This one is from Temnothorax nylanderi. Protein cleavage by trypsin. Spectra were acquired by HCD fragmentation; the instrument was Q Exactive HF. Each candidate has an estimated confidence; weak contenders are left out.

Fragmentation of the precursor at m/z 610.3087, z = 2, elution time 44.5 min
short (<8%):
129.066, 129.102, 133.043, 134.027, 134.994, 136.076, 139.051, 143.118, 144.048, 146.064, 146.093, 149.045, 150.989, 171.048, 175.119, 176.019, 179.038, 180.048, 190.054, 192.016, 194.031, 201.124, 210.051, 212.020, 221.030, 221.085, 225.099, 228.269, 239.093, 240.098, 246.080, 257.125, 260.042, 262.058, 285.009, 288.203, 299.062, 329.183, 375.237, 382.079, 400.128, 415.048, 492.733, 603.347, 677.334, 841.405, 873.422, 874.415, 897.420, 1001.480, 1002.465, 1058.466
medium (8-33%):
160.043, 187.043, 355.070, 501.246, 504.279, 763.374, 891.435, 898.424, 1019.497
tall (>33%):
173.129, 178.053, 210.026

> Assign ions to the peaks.
133.043 [imm. C(cam)] | 173.129 [a2] | 175.119 [y1] | 201.124 [b2] | 288.203 [y2] | 329.183 [b3] | 375.237 [y3] | 501.246 [y8-H2O 2+] | 504.279 [y4] | 603.347 [y5] | 763.374 [y6] | 873.422 [y7-H2O] | 874.415 [y7-NH3] | 891.435 [y7] | 1001.480 [y8-H2O] | 1002.465 [y8-NH3] | 1019.497 [y8]

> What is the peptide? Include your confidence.
TVQQC[+57.0215]VESIR
Probability correct: 99%
Other possibilities: nothing close

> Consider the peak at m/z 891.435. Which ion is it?
At m/z 891.435 the ion is y7, which denotes the last 7 residues (QCVESIR), charge 1+.

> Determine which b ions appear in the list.
b2 and b3.

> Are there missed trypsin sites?
Missed sites: 0.